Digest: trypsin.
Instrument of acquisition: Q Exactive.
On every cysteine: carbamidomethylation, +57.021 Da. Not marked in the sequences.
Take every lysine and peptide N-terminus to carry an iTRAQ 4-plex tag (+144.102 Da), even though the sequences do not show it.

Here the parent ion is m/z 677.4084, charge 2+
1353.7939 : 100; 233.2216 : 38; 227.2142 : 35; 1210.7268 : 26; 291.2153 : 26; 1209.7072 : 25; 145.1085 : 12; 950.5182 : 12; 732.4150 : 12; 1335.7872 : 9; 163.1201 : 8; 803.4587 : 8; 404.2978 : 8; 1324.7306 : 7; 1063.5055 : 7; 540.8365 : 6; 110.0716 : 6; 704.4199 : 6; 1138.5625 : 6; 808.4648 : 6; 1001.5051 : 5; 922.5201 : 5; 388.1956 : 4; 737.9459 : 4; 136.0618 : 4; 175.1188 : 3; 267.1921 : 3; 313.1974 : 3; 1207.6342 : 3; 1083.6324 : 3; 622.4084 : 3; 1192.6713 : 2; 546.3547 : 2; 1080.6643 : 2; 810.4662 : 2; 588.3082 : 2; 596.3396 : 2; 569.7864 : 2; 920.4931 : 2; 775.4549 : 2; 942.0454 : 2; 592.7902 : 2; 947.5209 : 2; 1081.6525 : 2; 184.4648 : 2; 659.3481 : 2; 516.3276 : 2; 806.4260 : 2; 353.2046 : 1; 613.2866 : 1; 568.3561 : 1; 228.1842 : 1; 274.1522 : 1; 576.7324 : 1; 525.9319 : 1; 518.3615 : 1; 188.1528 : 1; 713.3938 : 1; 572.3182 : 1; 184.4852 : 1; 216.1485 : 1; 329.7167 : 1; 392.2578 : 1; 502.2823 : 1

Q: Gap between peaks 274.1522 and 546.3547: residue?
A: Here the gap is 272.2025, a match for lysine (K) with an iTRAQ 4-plex tag with its residue mass of 272.1970.

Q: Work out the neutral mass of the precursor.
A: M = (m/z − 1.00728) × 2 = 1352.802 Da.

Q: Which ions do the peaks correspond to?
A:
291.22	y(1) +K
404.30	y(2) +L
622.41	y(4) +AF
808.46	y(6) +GE
1080.66	y(7) +K
540.84	y(7)++
274.15	b(1) +E
546.35	b(2) +K
732.42	b(4) +GE
803.46	b(5) +A
950.52	b(6) +F
518.36	a(2)
704.42	a(4)
775.45	a(5)
922.52	a(6)
145.11	tag ion

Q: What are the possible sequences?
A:
1) EKGEAFLK [99%]